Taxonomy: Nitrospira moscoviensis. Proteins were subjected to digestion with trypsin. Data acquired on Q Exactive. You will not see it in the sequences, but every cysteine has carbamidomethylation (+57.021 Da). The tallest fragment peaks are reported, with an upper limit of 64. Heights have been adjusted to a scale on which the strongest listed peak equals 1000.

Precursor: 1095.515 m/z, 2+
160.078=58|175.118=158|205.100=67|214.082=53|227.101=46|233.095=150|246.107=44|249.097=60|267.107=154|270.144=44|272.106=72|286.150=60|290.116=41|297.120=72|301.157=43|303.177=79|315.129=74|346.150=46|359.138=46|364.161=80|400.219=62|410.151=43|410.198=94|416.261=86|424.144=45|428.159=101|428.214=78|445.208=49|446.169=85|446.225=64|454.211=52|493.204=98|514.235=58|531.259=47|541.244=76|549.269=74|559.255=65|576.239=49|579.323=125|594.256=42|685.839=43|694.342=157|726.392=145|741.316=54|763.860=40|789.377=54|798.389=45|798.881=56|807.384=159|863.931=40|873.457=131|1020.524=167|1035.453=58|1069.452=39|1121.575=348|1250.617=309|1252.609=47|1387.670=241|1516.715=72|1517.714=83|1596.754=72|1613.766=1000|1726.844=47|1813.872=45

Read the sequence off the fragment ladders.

Precursor neutral mass is 2189.015 Da (m/z 1095.515, charge state 2+).

y series, read from the C-terminus, beginning at water plus a proton (19.018):
y1 175.118: +156.100 = R
y2 303.177: +128.059 = Q
y3 416.261: +113.084 = L/I
y4 579.323: +163.062 = Y
y5 726.392: +147.069 = F
y6 873.457: +147.065 = F
y7 1020.524: +147.067 = F
y8 1121.575: +101.051 = T
y9 1250.617: +129.042 = E
y10 1387.670: +137.053 = H
y11 1516.715: +129.045 = E
y12 1613.766: +97.051 = P
y13 1726.844: +113.078 = L/I
y14 1813.872: +87.028 = S
From the last y ion up to MH+: 376.15 = unidentified residues

Start at 1.007 (a proton) and follow the b series from the N-terminus:
b2 233.095: +232.088 = a gap, perhaps M + T
b3 290.116: +57.021 = G
b(n) 1069.452: +779.336 = unidentified residues

From b 290.116, y 1813.872 and the neutral mass: 87.04 = S

From these steps alone: <232.088>GSSLPEHETFFFYLQR. Read L as L or I.

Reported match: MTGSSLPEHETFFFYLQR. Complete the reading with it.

232.088 = MT (calculated 232.088)
Total: 2189.025 Da calculated, 2189.015 Da from the precursor.

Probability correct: 0.99
Ions assigned: y1 = 175.118 | y2 = 303.177 | y3 = 416.261 | y4 = 579.323 | y5 = 726.392 | y6 = 873.457 | y7 = 1020.524 | y8 = 1121.575 | y9 = 1250.617 | y10 = 1387.670 | y10(2+) = 694.342 | y11 = 1516.715 | y12 = 1613.766 | y12(2+) = 807.384 | y13 = 1726.844 | y13(2+) = 863.931 | y14 = 1813.872 | b2 = 233.095 | b3 = 290.116 | b10 = 1069.452 | y2-17 = 286.150 | y12-17 = 1596.754 | y12-18(2+) = 798.389 | y12-17(2+) = 798.881 | b3-18 = 272.106 | b4-18 = 359.138 | b5-18 = 446.169 | b6-18 = 559.255 | a2 = 205.100 | PE internal = 227.101 | TGS internal = 246.107 | EH-18 internal = 249.097 | EH internal = 267.107 | PEH-18 internal = 346.150 | PEH internal = 364.161 | PEHE internal = 493.204 | PEHETF internal = 741.316 | y11 isotope = 1517.714